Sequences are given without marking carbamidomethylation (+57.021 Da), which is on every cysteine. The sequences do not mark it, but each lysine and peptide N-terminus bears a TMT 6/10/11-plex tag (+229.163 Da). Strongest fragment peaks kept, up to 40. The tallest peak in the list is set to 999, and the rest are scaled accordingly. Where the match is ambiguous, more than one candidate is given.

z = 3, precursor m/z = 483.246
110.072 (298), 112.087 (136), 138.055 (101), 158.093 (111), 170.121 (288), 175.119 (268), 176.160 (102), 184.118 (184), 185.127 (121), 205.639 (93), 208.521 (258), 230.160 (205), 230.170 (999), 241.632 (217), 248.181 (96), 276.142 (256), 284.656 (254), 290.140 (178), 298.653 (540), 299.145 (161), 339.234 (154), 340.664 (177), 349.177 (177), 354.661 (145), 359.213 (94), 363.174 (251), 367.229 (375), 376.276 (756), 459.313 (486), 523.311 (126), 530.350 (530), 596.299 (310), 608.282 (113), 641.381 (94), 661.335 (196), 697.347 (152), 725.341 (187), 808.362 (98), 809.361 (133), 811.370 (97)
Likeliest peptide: HDNEEAM(ox)K - secure
Modified residues: oxidation on M7
Molecular formula: C54[13C]8H100N14[15N]2O21S
Calculated monoisotopic mass: 1446.7179 Da
Share of listed intensity explained: 62%
Organism: Homo sapiens
Precursor neutral mass: 1446.716 Da
Residues whose order the peaks leave open: E5-A6
Assigned peaks:
whole tag	230.170
y1	376.276
b3(2+)	298.653
y3-64	530.350
y2-64	459.313
b1	367.229
b3	596.299
H immonium	110.072
b4(2+)	363.174
b2(2+)	241.632
b4	725.341
b1(2+)	184.118
b3-17(2+)	290.140
a1	339.234
a4	697.347
b4-17(2+)	354.661
y2	523.311

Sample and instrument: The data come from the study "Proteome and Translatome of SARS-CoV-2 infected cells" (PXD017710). This sample is of Homo sapiens origin. Conditions of this sample: run type: fraction series; material: cells; fraction: 1. The sample was digested using trypsin. Peptides were fragmented with HCD and the spectra were recorded on Q Exactive HF.